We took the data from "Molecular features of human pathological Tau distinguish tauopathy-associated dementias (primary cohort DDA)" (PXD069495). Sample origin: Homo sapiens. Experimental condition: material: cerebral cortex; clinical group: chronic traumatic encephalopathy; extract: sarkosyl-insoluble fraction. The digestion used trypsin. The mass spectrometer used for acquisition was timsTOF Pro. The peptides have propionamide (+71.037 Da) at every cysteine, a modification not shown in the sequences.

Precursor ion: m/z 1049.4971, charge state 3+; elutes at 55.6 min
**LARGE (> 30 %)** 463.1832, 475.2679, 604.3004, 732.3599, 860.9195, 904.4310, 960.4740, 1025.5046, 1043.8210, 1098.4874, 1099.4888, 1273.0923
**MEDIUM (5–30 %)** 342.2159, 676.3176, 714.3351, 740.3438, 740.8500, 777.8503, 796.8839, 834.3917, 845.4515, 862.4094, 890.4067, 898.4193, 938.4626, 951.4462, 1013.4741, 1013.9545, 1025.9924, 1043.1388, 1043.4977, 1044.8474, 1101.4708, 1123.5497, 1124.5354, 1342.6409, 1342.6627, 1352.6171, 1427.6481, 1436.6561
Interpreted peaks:
463.1832: b4
475.2679: y4
604.3004: y5
676.3176: b13++
732.3599: y6
740.3438: b14++
740.8500: b14++ isotope
777.8503: y13++
796.8839: b15++
834.3917: y14++
845.4515: y7
860.9195: b16++
898.4193: y15++
904.4310: b17++
960.4740: y8
1043.4977: p-H2O+++
1043.8210: p-NH3+++
1098.4874: b10
1099.4888: b10 isotope
1123.5497: y9
1342.6409: y24++
Potential peptides:
1. FEGEPATHTQPGVQLQSN(deam)TYDLQESNVR	0.80
2. another sequence or form	0.20
Precursor neutral mass: 3145.469 Da